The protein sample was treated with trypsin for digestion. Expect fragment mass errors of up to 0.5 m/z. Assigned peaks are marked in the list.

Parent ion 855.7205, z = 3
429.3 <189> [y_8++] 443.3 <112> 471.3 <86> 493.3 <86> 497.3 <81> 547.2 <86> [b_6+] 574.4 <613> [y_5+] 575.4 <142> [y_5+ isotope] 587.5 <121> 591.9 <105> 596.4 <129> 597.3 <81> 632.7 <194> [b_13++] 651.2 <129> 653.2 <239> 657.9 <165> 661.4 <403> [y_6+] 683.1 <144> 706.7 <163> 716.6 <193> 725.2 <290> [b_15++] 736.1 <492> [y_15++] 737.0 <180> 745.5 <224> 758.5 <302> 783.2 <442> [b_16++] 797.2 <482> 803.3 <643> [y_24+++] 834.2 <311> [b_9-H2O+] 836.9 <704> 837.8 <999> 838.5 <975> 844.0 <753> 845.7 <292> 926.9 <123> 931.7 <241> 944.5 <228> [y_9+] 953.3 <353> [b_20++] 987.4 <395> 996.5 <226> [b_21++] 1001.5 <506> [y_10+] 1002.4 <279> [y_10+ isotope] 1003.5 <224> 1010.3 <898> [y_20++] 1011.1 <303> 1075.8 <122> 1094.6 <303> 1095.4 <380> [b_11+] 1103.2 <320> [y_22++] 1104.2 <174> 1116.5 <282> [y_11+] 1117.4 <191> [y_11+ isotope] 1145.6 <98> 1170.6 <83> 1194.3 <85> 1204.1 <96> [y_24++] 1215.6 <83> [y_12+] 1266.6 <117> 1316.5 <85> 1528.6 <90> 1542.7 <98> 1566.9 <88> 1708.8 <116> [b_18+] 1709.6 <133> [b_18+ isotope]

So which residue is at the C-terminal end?
R (arginine).

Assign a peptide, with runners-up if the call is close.
ASSDGEGTM(+15.99)SRPASVDGSPVSPSTNR (confidence 0.99)

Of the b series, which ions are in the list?
b6, b11, b13, b15, b16, b18, b20 and b21.